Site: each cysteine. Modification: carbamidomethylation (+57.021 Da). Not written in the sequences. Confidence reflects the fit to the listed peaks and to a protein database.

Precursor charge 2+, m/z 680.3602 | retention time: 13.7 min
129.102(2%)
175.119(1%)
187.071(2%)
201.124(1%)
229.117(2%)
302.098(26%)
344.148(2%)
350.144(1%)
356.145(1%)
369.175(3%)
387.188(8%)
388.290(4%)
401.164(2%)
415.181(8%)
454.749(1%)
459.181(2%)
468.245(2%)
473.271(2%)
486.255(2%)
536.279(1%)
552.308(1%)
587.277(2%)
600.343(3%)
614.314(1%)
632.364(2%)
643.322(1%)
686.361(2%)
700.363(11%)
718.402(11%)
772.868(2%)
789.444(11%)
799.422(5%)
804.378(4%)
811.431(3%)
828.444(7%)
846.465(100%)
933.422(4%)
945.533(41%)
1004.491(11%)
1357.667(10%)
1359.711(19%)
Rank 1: ADDLVGASQDKLK
Estimated confidence: 0.99
Modified residues: none
Elemental formula: C57H98N16O22
Calculated mass: 1358.7042 Da
Error: +1.2 ppm
Bond coverage: 7 of 12
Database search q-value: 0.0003
From protein: Thioredoxin H-type (TRXH, P80028)
Position in protein: 92-104
Observed mass: 1358.706 Da
Peak assignments: 388.29 [y3], 718.40 [y6], 789.44 [y7], 846.47 [y8], 945.53 [y9], 473.27 [y9 2+], 187.07 [b2], 302.10 [b3], 415.18 [b4], 129.10 [y1-H2O], 387.19 [a4], 1359.71 [parent], 201.12 [internal DL-CO], 229.12 [internal DL]

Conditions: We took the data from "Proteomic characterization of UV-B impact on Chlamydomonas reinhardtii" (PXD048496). Sample from Chlamydomonas reinhardtii. Sample conditions: material: cells, membrane-enriched pellet; treatment: control (UV-B blocked); time: 16 h; medium: High Salt Medium. Cleaved with trypsin. Instrument | Q Exactive HF.